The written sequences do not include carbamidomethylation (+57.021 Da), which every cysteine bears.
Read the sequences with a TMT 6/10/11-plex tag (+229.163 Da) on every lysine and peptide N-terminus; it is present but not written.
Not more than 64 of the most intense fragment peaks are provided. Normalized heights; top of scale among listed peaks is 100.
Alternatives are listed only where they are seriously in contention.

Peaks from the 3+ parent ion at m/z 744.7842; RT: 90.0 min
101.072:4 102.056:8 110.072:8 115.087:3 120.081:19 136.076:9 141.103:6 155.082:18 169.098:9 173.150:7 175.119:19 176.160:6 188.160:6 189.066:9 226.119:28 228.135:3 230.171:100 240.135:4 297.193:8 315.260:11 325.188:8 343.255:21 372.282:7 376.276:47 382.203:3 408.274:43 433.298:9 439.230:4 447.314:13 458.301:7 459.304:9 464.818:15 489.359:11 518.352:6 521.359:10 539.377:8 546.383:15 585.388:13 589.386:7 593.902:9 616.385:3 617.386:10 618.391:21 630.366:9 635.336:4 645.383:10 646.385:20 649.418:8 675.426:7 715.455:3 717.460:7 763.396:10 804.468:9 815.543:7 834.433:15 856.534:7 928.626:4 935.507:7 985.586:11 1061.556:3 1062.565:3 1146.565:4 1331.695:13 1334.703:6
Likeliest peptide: IKDLLQQMEEGLK
ID confidence: confident, 99%
Mods: only the fixed ones
Chemical formula: C91[13C]12H177N20[15N]3O28S
Matched intensity: 45%
Cleavages seen: 11 of 12
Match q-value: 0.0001
Source protein: LanC-like protein 2 (Lancl2, Q9JJK2)
Protein positions: 81-93
Species: Mus musculus
Residues the ladder does not order: K2-D3
What each peak is: 376.276 y1, 489.359 y2, 546.383 y3, 675.426 y4, 804.468 y5, 935.507 y6, 343.255 b1, 815.543 b3, 408.274 b3++, 928.626 b4, 464.818 b4++, 521.359 b5++, 585.388 b6++, 649.418 b7++, 315.260 a1, 101.072 immonium Q, 102.056 immonium E, 230.171 intact tag

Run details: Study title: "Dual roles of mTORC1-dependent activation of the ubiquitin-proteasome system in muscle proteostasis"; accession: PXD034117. Sample: Mus musculus. Conditions of this sample: material: skeletal muscle. The proteins had been digested by trypsin. The instrument in this experiment was Q Exactive HF.